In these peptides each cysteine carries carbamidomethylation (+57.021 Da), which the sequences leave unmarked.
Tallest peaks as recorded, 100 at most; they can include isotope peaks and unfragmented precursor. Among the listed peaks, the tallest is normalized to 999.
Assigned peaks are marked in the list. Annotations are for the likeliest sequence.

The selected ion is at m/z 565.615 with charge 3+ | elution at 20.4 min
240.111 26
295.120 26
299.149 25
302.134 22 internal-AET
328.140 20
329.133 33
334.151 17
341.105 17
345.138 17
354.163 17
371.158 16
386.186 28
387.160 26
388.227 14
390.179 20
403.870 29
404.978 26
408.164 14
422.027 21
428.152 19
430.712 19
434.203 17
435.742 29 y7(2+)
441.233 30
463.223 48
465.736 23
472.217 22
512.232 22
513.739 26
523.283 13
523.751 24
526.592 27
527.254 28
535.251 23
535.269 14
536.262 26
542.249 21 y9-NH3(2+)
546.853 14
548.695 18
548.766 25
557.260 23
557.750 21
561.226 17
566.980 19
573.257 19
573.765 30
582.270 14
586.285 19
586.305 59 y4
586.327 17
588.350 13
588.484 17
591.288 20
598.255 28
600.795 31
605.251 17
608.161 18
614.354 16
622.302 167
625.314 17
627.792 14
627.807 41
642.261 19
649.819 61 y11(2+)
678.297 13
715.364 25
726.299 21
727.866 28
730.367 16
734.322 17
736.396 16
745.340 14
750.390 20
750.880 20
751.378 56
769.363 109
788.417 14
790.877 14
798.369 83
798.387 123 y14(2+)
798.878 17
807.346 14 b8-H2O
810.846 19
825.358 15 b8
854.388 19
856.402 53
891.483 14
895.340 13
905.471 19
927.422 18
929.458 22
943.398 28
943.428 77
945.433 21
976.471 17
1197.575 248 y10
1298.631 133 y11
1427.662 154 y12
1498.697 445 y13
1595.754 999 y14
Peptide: VPAETPDDAGRPQWR (confident, 99%)
Modified residues: none
Elemental formula: C73H111N23O24
Cleavages seen: 7 of 14
Organism: Brucella abortus
Likely interfering peptide: STSSFSCLSR (2+), giving y4 535.269, y5 622.302, y6 769.363, y7 856.402, y8 943.428

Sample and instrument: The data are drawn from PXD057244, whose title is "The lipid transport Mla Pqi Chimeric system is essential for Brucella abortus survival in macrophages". Sampled organism(s): Brucella abortus. Recorded for this sample: material: cell lysate; extract: Strep-tag affinity pull-down of MpcA (MagStrep XT beads). Proteins were proteolysed with trypsin. The data come from timsTOF Pro.